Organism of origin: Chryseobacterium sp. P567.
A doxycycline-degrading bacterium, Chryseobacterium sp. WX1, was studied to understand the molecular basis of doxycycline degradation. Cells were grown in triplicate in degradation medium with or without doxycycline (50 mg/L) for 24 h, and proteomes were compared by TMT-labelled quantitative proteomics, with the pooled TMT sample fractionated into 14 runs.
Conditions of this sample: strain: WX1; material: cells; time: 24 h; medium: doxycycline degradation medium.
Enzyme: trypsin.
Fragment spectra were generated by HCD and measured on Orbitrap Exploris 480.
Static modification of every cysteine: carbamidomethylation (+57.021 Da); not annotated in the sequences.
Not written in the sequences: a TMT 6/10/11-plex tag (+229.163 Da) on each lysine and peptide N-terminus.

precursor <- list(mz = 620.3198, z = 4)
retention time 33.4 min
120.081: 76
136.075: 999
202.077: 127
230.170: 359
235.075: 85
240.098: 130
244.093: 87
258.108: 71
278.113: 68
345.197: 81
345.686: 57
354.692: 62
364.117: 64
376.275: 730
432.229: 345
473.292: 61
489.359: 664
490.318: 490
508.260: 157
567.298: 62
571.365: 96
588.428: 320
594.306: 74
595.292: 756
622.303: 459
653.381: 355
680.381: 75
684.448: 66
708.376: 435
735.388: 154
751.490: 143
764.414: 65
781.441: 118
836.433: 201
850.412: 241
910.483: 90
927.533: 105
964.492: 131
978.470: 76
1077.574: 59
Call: DYNLDQTENYNQYVIK, probability 0.99
PTMs: only the fixed ones | Formula: C105[13C]8H170N24[15N]2O36 | Precursor error: +0.8 ppm | Backbone bonds with an ion: 10 of 15 | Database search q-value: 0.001 | Source protein: Cell surface protein SprA (sprA, A0A411DU86) | Protein positions: 1113-1128 | Neutral mass: 2477.250 Da | Stretches of unproven order: T7-Q12
Peak identities: 376.275 (y1 +K); 489.359 (y2 +I); 588.428 (y3 +V); 751.490 (y4 +Y); 345.197 (b1 +D); 508.260 (b2 +Y); 622.303 (b3 +N); 735.388 (b4 +L); 850.412 (b5 +D); 978.470 (b6 +Q); 594.306 (a3); 244.093 (int(DQ)); 278.113 (int(YN)); 136.075 (immonium Y); 230.170 (whole tag)